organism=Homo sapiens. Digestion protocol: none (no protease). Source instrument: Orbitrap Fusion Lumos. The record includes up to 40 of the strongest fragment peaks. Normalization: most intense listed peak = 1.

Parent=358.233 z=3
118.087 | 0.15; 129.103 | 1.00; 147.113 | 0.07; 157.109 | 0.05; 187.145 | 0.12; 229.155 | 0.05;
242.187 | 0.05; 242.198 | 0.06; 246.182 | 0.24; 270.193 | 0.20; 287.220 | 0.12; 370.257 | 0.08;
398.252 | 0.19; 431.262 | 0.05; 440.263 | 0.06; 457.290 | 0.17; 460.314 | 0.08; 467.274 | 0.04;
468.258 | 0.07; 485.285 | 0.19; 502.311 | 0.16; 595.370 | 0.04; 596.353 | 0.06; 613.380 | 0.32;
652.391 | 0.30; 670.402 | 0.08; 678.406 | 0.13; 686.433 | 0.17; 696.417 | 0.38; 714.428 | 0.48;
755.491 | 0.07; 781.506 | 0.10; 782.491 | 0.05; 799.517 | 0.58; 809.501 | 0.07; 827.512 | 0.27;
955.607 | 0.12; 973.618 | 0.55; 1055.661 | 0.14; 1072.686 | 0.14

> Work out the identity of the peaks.
118.087	y1
229.155	y2-NH3
242.187	internal-IK
242.198	a2
246.182	y2
270.193	b2
370.257	a3
398.252	b3
457.290	a4
460.314	y4
467.274	b4-H2O
468.258	b4-NH3
485.285	b4
595.370	b5-H2O
596.353	b5-NH3
613.380	b5
686.433	a6
696.417	b6-H2O
714.428	b6
799.517	a7
809.501	b7-H2O
827.512	b7
955.607	b8
1072.686	parent

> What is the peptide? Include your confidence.
RLQSKTIKV (99%)

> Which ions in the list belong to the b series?
b2, b3, b4, b5, b6, b7 and b8.

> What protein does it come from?
ELAV-like protein 1 (ELAVL1, Q15717), residues 85 to 93.

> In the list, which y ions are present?
y1, y2 and y4.